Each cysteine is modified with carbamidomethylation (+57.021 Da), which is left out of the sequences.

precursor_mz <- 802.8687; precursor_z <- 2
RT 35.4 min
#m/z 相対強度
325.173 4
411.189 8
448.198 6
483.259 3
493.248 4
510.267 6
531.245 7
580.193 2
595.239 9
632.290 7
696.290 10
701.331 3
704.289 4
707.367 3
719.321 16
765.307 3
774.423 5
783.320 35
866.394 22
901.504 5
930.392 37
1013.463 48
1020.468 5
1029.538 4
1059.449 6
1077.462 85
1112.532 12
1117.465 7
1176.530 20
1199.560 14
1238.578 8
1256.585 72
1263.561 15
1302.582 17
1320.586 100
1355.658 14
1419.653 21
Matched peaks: b(6)-18 (510.267) | y(5)-64 (531.245) | y(5) (595.239) | y(11)^2+ (632.290) | y(6) (696.290) | y(13)-18^2+ (701.331) | y(7)-64 (719.321) | y(7)-18 (765.307) | y(7) (783.320) | y(8)-64 (866.394) | y(8) (930.392) | y(9)-64 (1013.463) | y(9)-18 (1059.449) | y(9) (1077.462) | y(10)-64 (1112.532) | y(10) (1176.530) | y(11)-64 (1199.560) | y(12)-64 (1256.585) | y(11) (1263.561) | y(12)-18 (1302.582) | y(12) (1320.586) | y(13)-64 (1355.658) | y(13) (1419.653)
Candidate peptides: {"NAVGSVFFSTM(ox)EDGK": "99%"}
Modifications: oxidation on M11; Calculated mass: 1603.7188 Da; Precursor error: +2.5 ppm; Share of listed intensity explained: 90%; Bond coverage: 9 of 14; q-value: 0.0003; Protein match: Phytyl ester synthase 1, chloroplastic (PES1, Q9ZVN2); Observed mass: 1603.723 Da; Order not shown by the fragments: N1-A2, M11-K15

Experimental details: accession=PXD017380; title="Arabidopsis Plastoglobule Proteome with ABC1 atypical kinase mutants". Sample from Arabidopsis thaliana. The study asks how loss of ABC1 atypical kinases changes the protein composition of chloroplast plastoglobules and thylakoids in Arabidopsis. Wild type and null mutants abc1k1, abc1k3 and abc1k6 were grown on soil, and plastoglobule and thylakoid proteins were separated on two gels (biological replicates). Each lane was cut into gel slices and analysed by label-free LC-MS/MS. Sample conditions: strain: Col-0; time: 2.5 weeks growth; medium: soil, 16 hour photoperiod. Peptides were produced with trypsin as the protease. Acquisition was done on Q Exactive.